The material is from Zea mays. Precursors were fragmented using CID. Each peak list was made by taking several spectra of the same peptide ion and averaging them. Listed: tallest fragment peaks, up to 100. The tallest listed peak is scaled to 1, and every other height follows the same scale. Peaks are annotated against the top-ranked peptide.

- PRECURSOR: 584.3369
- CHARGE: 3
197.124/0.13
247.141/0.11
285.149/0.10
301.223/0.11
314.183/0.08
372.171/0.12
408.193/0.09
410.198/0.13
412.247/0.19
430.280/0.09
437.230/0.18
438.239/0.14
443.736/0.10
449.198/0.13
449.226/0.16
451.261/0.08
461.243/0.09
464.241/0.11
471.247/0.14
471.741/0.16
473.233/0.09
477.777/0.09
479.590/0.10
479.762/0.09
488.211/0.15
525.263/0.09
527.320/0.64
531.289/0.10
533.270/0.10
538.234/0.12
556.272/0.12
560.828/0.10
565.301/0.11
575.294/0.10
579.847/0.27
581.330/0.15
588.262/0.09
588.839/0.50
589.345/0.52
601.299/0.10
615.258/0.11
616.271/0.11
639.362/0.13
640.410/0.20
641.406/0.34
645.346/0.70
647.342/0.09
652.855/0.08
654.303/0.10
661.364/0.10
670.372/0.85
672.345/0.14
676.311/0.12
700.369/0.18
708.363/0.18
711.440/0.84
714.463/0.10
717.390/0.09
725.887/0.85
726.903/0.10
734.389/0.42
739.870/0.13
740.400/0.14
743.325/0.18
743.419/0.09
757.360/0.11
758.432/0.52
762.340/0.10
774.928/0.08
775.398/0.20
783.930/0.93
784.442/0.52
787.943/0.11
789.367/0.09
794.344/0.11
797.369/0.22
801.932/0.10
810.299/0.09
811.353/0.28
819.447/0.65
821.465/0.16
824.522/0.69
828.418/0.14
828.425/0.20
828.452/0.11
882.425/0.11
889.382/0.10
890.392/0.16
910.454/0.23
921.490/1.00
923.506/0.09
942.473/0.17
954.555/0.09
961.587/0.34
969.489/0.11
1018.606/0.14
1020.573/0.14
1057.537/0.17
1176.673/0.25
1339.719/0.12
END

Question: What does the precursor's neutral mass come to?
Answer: Evaluating 3 × (m/z − 1.00728) gives 1749.989 Da.

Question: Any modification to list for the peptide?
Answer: Negative.

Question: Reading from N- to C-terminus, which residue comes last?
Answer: It is arginine (R).

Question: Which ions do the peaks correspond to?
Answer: y5+ 527.320; y6+ 640.410; y7+ 711.440; y8+ 824.522; y9+ 961.587; y10+ 1018.606; y12+ 1176.673; y12++ 588.839; y13+ 1339.719; y13++ 670.372; y14++ 734.389; y15++ 783.930; y16++ 819.447; b4+ 412.247; b5+ 575.294; b9++ 464.241; y12-H2O++ 579.847; y13-H2O++ 661.364; y14-NH3++ 725.887; y15-H2O++ 774.928; y15-NH3++ 775.398; b9-NH3+ 910.454; int(PV) 197.124; y12++ isotope 589.345; y15++ isotope 784.442

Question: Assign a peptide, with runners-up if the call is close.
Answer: IAVQYGTGHLALGPVVR [secure]

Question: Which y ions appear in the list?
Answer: y5, y6, y7, y8, y9, y10, y12, y13, y14, y15 and y16.

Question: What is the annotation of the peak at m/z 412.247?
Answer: The ion at m/z 412.247 is b4+, corresponding to the first 4 residues (IAVQ), charge 1+.